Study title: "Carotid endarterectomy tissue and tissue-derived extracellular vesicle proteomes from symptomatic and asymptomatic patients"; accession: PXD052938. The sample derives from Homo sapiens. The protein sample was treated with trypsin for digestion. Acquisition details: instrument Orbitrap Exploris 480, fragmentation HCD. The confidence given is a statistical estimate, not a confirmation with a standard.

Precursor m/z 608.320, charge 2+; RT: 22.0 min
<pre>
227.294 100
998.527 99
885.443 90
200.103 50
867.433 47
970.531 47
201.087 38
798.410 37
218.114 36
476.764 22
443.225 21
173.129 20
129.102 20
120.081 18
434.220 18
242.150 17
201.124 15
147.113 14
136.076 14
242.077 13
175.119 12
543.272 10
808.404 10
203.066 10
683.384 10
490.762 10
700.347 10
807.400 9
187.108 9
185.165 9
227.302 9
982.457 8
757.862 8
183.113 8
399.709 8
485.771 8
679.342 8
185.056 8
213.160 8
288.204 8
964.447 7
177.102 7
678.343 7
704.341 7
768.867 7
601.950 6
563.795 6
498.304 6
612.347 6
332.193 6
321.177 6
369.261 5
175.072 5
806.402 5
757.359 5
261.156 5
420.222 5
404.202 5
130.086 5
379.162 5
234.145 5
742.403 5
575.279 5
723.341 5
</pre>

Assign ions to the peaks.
[(998.527, "b9"), (885.443, "b8"), (200.103, "y2-H2O"), (867.433, "b8-H2O"), (970.531, "a9"), (201.087, "y2-NH3"), (798.410, "b7"), (218.114, "y2"), (443.225, "b8++"), (173.129, "int. SL-CO"), (434.220, "b8-H2O++"), (242.150, "int. LQ"), (201.124, "int. SL"), (203.066, "int. DS"), (683.384, "b6"), (490.762, "b9-H2O++"), (185.165, "a2"), (183.113, "int. SL-H2O"), (399.709, "b7++"), (185.056, "int. DS-H2O"), (213.160, "b2"), (563.795, "b10++"), (498.304, "b4"), (612.347, "b5"), (369.261, "b3"), (175.072, "int. DS-CO")]

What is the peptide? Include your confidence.
* VLRENADSLQA, probability 0.99

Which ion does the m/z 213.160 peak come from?
m/z 213.160 is b2: the first 2 residues (VL), charge 1+.